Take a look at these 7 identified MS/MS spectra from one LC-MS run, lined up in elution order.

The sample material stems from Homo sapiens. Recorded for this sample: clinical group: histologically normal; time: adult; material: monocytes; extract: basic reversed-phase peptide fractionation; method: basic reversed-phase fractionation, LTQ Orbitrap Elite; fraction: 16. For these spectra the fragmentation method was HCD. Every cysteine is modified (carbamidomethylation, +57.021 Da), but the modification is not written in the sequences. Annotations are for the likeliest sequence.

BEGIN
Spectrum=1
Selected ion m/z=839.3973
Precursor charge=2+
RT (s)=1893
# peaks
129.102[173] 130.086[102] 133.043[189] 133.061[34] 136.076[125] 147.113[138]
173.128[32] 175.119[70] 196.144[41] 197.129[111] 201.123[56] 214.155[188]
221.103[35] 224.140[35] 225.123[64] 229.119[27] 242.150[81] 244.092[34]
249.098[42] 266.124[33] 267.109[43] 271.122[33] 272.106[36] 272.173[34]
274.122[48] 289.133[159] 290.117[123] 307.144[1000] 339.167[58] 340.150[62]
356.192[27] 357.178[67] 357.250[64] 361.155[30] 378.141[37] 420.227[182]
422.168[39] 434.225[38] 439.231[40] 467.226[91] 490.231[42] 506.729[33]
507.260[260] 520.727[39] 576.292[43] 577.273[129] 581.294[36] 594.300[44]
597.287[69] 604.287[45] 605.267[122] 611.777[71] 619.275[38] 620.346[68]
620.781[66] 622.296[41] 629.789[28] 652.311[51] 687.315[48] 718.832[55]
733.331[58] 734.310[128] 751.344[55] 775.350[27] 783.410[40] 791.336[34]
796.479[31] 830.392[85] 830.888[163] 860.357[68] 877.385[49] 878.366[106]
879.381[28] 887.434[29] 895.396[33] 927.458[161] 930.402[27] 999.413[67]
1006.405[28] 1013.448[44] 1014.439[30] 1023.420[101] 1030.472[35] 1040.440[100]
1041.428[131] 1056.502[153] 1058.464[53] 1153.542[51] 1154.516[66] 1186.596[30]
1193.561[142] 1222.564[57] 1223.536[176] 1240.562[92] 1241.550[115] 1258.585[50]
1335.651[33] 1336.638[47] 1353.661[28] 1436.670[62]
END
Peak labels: 129.102: y1-H2O | 130.086: y1-NH3 | 133.043: immonium C(cam) | 136.076: immonium Y | 147.113: y1 | 173.128: int. LS-CO | 201.123: int. LS | 214.155: a2 | 224.140: b2-H2O | 225.123: b2-NH3 | 229.119: int. LD | 242.150: b2 | 244.092: int. DQ | 249.098: int. HE-H2O | 266.124: int. QH | 267.109: int. HE | 274.122: int. IC | 289.133: y2-H2O | 290.117: y2-NH3 | 307.144: y2 | 339.167: b3-H2O | 340.150: b3-NH3 | 357.178: b3 | 361.155: int. SIC | 420.227: y3 | 467.226: b4-H2O | 490.231: y4-NH3 | 507.260: y4 | 520.727: b9-H2O++ | 577.273: b10-H2O++ | 594.300: a5 | 597.287: y10++ | 604.287: b5-H2O | 605.267: b5-NH3 | 620.346: y5 | 620.781: b11-H2O++ | 622.296: b5 | 629.789: b11++ | 652.311: y11-H2O++ | 718.832: y12++ | 733.331: b6-H2O | 734.310: b6-NH3 | 751.344: b6 | 783.410: y6 | 791.336: b7-NH3 | 830.392: parent-H2O++ | 830.888: parent-NH3++ | 877.385: b8-H2O | 878.366: b8-NH3 | 895.396: b8 | 927.458: y8 | 1040.440: b9-H2O | 1041.428: b9-NH3 | 1056.502: y9 | 1058.464: b9 | 1153.542: b10-H2O | 1154.516: b10-NH3 | 1193.561: y10 | 1240.562: b11-H2O | 1241.550: b11-NH3 | 1258.585: b11 | 1353.661: b12-H2O | 1436.670: y12
Best match: QLDQHEGSYLSICK
Confidence in the match: 0.99
Species: Homo sapiens

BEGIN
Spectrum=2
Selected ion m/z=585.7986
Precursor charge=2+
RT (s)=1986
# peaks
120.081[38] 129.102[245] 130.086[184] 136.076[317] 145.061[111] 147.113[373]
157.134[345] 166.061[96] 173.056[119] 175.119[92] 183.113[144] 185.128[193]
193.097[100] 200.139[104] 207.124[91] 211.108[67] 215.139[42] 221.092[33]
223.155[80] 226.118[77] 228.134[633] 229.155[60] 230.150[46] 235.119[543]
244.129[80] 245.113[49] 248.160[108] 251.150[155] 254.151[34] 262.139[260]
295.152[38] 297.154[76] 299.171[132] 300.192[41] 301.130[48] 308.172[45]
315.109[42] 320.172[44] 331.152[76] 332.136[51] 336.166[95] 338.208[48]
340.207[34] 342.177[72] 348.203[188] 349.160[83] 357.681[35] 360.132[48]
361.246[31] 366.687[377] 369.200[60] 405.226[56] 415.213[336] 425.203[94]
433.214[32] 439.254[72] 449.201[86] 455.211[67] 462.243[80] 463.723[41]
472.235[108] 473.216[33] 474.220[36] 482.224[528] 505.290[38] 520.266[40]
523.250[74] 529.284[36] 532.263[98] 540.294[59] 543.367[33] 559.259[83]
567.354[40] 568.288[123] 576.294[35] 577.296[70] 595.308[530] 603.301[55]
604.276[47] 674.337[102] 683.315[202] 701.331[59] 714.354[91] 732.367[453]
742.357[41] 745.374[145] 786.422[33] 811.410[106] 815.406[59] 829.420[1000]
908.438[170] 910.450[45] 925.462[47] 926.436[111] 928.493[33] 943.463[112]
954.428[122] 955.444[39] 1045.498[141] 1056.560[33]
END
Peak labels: 129.102: y1-H2O | 130.086: y1-NH3 | 136.076: immonium Y | 147.113: y1 | 193.097: int. GY-CO | 200.139: a2 | 207.124: int. PH-CO | 221.092: int. GY | 223.155: int. HI-CO | 228.134: b2 | 235.119: int. PH | 244.129: y2-H2O | 245.113: y2-NH3 | 251.150: int. HI | 262.139: y2 | 308.172: int. HIG | 342.177: b3 | 348.203: int. PHI | 349.160: int. NPH | 357.681: y6-H2O++ | 366.687: y6++ | 405.226: int. PHIG | 415.213: y7++ | 425.203: y3 | 449.201: int. IGYD | 462.243: int. LNPH | 463.723: y8-NH3++ | 472.235: y8++ | 482.224: y4 | 520.266: y9-NH3++ | 559.259: b5-NH3 | 568.288: int. PHIGY | 576.294: b5 | 595.308: y5 | 683.315: int. PHIGYD | 714.354: y6-H2O | 732.367: y6 | 811.410: y7-H2O | 829.420: y7 | 926.436: y8-NH3 | 943.463: y8
Best match: (carb)-ALNPHIGYDK
Confidence in the match: 0.99
Species: Homo sapiens

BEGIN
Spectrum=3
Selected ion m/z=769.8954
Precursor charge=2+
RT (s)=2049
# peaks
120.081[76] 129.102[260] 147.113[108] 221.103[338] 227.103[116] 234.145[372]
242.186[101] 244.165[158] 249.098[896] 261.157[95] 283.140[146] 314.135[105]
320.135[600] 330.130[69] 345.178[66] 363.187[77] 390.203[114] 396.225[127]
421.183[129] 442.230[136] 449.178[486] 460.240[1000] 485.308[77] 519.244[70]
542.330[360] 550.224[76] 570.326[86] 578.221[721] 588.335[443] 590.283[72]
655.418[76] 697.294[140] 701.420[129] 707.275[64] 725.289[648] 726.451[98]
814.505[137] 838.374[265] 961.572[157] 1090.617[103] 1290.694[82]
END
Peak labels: 120.081: immonium F | 129.102: y1-H2O | 147.113: y1 | 221.103: a2 | 227.103: int. PE | 234.145: y2 | 242.186: int. IK | 249.098: b2 | 261.157: int. FL | 314.135: int. PES | 320.135: b3 | 330.130: int. AEE | 345.178: y3-H2O | 363.187: y3 | 390.203: int. EFL | 421.183: a4 | 442.230: y4-H2O | 449.178: b4 | 460.240: y4 | 519.244: int. EEFL | 550.224: a5 | 570.326: y5-H2O | 578.221: b5 | 588.335: y5 | 697.294: a6 | 701.420: y6 | 707.275: b6-H2O | 725.289: b6 | 814.505: y7 | 838.374: b7 | 961.572: y8 | 1090.617: y9 | 1290.694: y11
Best match: (pyro)-QHAEEFLIKPESK
Confidence in the match: 0.99
Species: Homo sapiens

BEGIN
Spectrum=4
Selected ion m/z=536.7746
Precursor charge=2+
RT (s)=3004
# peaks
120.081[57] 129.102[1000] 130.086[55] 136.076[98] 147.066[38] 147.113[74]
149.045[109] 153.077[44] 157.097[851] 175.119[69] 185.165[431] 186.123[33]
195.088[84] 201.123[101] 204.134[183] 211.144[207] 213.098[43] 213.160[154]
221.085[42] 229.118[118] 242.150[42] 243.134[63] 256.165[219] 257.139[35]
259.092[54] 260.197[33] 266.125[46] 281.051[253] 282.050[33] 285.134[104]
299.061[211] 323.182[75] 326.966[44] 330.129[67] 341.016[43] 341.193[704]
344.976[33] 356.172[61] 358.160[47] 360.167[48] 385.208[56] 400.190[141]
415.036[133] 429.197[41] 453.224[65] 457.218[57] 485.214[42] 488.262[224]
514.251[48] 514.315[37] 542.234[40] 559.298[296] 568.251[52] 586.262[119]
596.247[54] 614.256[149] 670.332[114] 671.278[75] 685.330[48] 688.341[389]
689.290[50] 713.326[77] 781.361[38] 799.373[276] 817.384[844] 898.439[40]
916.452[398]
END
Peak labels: 120.081: immonium F | 129.102: a1 | 130.086: y1-NH3 | 147.113: y1 | 157.097: b1 | 186.123: y2-H2O | 195.088: int. HG | 201.123: int. VE-CO | 204.134: y2 | 229.118: int. VE | 256.165: b2 | 257.139: int. FH-CO | 259.092: int. EE | 285.134: int. FH | 323.182: y3-H2O | 330.129: int. EEA | 341.193: y3 | 356.172: int. AFH | 358.160: int. VEE | 385.208: b3 | 400.190: y7-H2O++ | 429.197: int. VEEA | 485.214: int. EAFH | 488.262: y4 | 514.251: b4 | 559.298: y5 | 670.332: y6-H2O | 688.341: y6 | 799.373: y7-H2O | 817.384: y7 | 898.439: y8-H2O | 916.452: y8
Best match: (carb)-LVEEAFHGK
Confidence in the match: 0.99
Species: Homo sapiens

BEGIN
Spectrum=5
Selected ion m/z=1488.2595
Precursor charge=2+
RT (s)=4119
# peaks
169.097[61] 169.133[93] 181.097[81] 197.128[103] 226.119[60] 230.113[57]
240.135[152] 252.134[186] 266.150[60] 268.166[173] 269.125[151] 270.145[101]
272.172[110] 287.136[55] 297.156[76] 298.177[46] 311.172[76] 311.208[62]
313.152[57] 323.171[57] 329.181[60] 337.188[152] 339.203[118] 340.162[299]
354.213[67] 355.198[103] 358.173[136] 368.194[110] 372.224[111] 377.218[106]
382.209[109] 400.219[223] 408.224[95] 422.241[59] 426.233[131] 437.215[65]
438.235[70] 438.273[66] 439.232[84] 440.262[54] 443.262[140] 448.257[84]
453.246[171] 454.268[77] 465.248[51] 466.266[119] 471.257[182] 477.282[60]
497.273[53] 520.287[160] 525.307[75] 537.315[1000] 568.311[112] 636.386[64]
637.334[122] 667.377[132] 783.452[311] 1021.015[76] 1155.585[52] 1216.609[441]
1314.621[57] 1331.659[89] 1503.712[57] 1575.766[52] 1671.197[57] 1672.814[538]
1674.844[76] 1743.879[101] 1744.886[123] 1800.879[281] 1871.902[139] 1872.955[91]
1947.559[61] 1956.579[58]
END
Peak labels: 169.097: int. AP | 169.133: int. PV-CO | 197.128: int. PV | 226.119: int. GAP | 230.113: int. SAA | 240.135: int. AAP | 252.134: int. PTA-H2O | 266.150: int. PPA | 268.166: int. APV | 270.145: int. PTA | 272.172: y2 | 297.156: int. PAAG | 298.177: int. VPT | 311.172: b4-H2O | 329.181: b4 | 339.203: int. AAPV | 368.194: int. PAAGA | 372.224: a5 | 382.209: b5-H2O | 400.219: b5 | 438.235: int. PTAPA | 440.262: y4 | 443.262: a6 | 453.246: b6-H2O | 465.248: int. PAAGAP | 466.266: int. PVPTA | 471.257: b6 | 520.287: y5-NH3 | 537.315: y5 | 568.311: b7 | 636.386: y6 | 667.377: b8 | 783.452: y7 | 1216.609: y11 | 1314.621: y12-NH3 | 1575.766: y14 | 1672.814: y15 | 1800.879: y17 | 1871.902: y18
Best match: AGLSAAPVPTAPAAGAPLMDFGNDFVPPAPR
Confidence in the match: 0.99
Species: Homo sapiens

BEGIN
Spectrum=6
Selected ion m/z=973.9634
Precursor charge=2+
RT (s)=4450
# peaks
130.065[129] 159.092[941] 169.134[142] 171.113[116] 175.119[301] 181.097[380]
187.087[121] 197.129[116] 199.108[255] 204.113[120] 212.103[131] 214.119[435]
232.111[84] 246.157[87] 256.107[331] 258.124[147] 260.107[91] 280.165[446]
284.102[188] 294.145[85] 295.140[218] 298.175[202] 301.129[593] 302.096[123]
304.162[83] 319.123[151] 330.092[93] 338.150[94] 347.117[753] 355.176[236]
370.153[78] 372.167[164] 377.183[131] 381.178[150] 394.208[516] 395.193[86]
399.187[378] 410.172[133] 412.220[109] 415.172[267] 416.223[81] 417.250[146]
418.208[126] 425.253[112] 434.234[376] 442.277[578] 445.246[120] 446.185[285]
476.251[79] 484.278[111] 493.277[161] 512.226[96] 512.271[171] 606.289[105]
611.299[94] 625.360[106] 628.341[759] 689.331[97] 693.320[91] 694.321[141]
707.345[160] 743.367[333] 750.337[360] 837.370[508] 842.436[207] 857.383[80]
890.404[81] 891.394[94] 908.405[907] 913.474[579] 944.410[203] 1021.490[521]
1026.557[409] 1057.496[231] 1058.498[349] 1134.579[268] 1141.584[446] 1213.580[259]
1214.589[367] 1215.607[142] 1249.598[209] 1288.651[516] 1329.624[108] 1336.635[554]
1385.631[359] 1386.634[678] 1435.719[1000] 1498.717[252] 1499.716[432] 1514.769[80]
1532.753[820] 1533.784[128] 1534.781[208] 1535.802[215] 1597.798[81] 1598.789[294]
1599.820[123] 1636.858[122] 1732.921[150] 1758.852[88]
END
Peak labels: 159.092: immonium W | 175.119: y1 | 246.157: y2 | 301.129: b2 | 347.117: int. SGDS | 399.187: int. PVSD | 415.172: b3 | 416.223: y4-H2O | 434.234: y4 | 512.226: b4 | 512.271: int. PVSDL | 606.289: y6 | 611.299: b5 | 625.360: int. PVSDLL | 693.320: y7 | 750.337: y8 | 837.370: y9 | 890.404: y10-H2O | 908.405: y10 | 1021.490: y11 | 1134.579: y12 | 1249.598: y13 | 1336.635: y14 | 1435.719: y15 | 1532.753: y16
Best match: (carb)-AWNPVSDLLASGSGDSTAR
Confidence in the match: 0.99

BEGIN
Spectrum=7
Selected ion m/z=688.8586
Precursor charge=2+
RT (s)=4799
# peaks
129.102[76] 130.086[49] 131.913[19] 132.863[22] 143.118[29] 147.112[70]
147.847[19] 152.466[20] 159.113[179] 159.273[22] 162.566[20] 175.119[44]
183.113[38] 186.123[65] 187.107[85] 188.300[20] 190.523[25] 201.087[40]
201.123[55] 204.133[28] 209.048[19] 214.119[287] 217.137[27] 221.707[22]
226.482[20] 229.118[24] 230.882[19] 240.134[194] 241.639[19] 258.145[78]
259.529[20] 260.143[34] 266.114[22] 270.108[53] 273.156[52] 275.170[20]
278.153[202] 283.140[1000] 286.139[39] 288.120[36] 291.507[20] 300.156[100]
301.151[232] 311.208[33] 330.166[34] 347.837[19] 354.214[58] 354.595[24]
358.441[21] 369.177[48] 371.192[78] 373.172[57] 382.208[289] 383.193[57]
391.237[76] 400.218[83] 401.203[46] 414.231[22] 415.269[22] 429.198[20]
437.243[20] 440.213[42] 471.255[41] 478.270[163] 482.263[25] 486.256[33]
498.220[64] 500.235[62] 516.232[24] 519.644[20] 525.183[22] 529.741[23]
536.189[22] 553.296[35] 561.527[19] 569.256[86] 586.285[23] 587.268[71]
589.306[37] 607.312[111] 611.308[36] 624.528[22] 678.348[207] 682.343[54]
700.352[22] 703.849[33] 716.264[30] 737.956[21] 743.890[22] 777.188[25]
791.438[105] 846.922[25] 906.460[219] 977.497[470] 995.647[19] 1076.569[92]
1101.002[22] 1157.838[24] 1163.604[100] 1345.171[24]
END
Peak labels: 129.102: y1-H2O | 130.086: y1-NH3 | 147.112: y1 | 159.113: int. SV-CO | 183.113: int. LS-H2O | 186.123: a2 | 187.107: int. SV | 201.087: int. AE | 201.123: int. LS | 214.119: b2 | 229.118: int. DL | 240.134: int. SVA-H2O | 258.145: int. SVA | 260.143: y2-H2O | 270.108: int. AES-H2O | 273.156: a3 | 278.153: y2 | 283.140: b3-H2O | 286.139: int. VAD | 288.120: int. AES | 300.156: int. ADL | 301.151: b3 | 330.166: int. ESI | 371.192: int. ADLA | 373.172: int. SVAD | 382.208: b4-H2O | 391.237: y3 | 400.218: b4 | 401.203: int. LAES | 429.198: int. DLAE | 471.255: b5 | 478.270: y4 | 586.285: b6 | 589.306: y5-H2O | 607.312: y5 | 678.348: y6 | 791.438: y7 | 906.460: y8 | 977.497: y9 | 1076.569: y10 | 1163.604: y11
Best match: (carb)-GLSVADLAESIMK
Confidence in the match: 0.99
Species: Homo sapiens